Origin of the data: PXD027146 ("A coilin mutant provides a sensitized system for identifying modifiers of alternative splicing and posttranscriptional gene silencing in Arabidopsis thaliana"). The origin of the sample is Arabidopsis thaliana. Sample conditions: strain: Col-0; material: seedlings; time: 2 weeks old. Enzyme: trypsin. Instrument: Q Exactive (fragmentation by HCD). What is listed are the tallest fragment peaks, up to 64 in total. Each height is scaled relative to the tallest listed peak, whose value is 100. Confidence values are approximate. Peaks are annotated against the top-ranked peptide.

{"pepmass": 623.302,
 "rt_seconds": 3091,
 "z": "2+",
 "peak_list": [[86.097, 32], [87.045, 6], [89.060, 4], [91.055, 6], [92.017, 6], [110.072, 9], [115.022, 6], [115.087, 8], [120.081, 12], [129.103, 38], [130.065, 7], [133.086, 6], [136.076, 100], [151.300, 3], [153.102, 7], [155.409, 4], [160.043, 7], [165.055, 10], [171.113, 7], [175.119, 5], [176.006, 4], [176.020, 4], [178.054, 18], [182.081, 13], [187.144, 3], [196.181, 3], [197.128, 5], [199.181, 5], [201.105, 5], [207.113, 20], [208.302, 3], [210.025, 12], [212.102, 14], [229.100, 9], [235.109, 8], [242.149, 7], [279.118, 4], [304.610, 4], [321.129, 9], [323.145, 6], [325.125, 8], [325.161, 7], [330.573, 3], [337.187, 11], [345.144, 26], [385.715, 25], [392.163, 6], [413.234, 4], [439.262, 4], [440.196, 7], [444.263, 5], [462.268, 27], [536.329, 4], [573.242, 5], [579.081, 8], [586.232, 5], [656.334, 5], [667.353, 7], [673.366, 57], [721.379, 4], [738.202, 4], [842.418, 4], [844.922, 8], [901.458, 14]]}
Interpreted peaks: y1 = 182.081 | y2 = 345.144 | y4 = 573.242 | b2 = 235.109 | b4 = 462.268 | b6 = 673.366 | b6++ = 337.187 | b7++ = 385.715 | b8 = 901.458 | b4-H2O = 444.263 | b6-NH3 = 656.334 | a2 = 207.113 | int(VP) = 197.128 | int(PM-CO) = 201.105 | int(PN) = 212.102 | int(PM) = 229.100 | int(PMY) = 392.163 | int(PNPM) = 440.196 | imm F = 120.081 | imm Y = 136.076
Leading candidate: SFKVPNPMYY
Probability: 99%
Modifications: none
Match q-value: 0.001